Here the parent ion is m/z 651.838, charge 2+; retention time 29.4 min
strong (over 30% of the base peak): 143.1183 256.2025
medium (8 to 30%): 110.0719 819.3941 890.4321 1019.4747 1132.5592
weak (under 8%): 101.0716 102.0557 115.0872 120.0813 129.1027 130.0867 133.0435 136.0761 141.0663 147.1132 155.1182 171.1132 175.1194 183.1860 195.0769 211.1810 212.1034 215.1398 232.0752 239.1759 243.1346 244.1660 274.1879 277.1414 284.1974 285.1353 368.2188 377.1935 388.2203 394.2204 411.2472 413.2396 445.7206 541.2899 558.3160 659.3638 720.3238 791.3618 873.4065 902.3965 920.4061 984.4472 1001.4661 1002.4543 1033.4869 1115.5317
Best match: (+57.02)-LLEAC(+57.02)TFHRV
Est. probability: 85%
Monoisotopic mass: 1301.6550 Da | Cleavages seen: 8 of 9 | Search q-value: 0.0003 | Observed mass: 1301.661 Da
Ion assignments:
- y2 +RV, 274.1879
- y3 +H, 411.2472
- y4 +F, 558.3160
- y5 +T, 659.3638
- y6 +C(+57.02), 819.3941
- y7 +A, 890.4321
- y7^2, 445.7206
- y8 +E, 1019.4747
- y9 +L, 1132.5592
- b1 +(+57.02)-L, 171.1132
- b2 +L, 284.1974
- b3 +E, 413.2396
- y3-17, 394.2204
- y4-17, 541.2899
- y7-17, 873.4065
- y8-18, 1001.4661
- y8-17, 1002.4543
- y9-17, 1115.5317
- a1, 143.1183
- a2, 256.2025
- internal LE-28, 215.1398
- internal AC(+57.02), 232.0752
- internal LE, 243.1346
- internal FH, 285.1353
- imm. E, 102.0557
- imm. H, 110.0719
- imm. F, 120.0813
- imm. C(cam), 133.0435

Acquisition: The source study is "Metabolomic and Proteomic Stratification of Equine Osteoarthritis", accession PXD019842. The sample comes from Equus caballus. Sample conditions: material: synovial fluid; extract: native (no depletion). Proteins were digested with trypsin. The instrument was Q Exactive.